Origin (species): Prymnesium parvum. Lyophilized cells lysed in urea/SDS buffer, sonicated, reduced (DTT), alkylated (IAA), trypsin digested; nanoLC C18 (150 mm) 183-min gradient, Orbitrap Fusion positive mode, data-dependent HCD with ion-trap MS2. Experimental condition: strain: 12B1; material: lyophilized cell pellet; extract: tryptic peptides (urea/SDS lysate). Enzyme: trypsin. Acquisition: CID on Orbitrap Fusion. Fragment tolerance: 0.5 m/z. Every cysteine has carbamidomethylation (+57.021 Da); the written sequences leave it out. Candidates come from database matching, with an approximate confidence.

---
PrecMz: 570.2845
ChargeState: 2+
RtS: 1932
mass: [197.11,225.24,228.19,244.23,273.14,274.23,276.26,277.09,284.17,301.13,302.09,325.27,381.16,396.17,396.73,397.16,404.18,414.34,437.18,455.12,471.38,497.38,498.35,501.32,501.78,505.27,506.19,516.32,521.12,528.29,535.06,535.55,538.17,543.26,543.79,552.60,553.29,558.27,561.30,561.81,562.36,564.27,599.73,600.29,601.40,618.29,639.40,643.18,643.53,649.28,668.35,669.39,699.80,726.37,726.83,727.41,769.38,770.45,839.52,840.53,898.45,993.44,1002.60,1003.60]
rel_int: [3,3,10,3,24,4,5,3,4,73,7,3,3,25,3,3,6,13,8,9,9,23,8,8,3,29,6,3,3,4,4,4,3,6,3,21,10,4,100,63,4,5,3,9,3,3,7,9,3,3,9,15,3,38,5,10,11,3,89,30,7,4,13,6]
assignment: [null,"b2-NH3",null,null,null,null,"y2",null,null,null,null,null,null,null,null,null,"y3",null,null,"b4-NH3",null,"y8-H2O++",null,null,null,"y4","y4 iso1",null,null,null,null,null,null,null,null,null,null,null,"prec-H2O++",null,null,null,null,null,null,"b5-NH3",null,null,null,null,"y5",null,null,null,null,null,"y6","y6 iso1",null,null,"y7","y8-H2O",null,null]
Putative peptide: QIETYTQTR (confidence 99%)
Elemental formula: C48H78N14O18
Calculated mass: 1138.5619 Da
Mass error: -6.5 ppm
Bond coverage: 6 of 8
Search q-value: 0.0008
Protein's organism: Prymnesium parvum
Neutral mass: 1138.554 Da